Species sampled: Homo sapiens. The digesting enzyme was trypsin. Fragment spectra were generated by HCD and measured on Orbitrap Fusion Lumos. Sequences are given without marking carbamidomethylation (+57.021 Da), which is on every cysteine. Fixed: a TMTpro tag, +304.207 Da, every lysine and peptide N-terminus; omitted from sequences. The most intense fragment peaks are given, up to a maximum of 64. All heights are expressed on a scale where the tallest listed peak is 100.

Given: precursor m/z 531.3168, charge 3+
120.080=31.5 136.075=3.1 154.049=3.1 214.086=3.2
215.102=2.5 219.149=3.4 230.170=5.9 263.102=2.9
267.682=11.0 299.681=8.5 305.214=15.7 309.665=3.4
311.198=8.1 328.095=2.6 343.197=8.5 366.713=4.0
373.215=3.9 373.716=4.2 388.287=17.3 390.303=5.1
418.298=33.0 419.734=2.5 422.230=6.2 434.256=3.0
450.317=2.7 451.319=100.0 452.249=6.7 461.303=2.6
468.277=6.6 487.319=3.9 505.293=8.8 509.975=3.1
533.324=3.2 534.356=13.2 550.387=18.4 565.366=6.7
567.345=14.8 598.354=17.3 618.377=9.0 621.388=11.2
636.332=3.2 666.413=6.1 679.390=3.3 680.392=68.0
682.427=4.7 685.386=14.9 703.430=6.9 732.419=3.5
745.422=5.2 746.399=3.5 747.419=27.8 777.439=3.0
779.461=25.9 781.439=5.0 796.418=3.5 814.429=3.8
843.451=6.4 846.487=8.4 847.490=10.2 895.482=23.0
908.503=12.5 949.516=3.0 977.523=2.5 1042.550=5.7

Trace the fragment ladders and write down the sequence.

The precursor has m/z 531.3168 and charge 3+, which gives a neutral mass of 1590.929 Da.

b ladder as read from the N-terminus, with a proton (1.007) as the base:
b1 468.277: +467.270 = Y with the terminal +304.21
b2 567.345: +99.068 = V
b3 666.413: +99.068 = V
b4 781.439: +115.026 = D
b 895.482: +114.043 = possibly N, or G + G
b 1042.550: +147.068 = F
Whole peptide (MH+, less water) minus the last b ion: 531.38 = possibly K(+304.21) + V

These singly charged ions give only part of the sequence: YVVD<114.043>F<531.38>.

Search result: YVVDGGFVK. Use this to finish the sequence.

GG accounts for the 114.043 gap (calc. 114.043).
VK[TMTpro] accounts for the 531.38 gap (calc. 531.371).
Whole peptide: calculated 1590.927 Da, measured 1590.929.

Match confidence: confident, 99%
Fragment annotation: 451.319 -> y1 | 550.387 -> y2 | 468.277 -> b1 | 567.345 -> b2 | 666.413 -> b3 | 781.439 -> b4 | 895.482 -> b6 | 1042.550 -> b7 | 120.080 -> immonium F | 136.075 -> immonium Y | 305.214 -> intact tag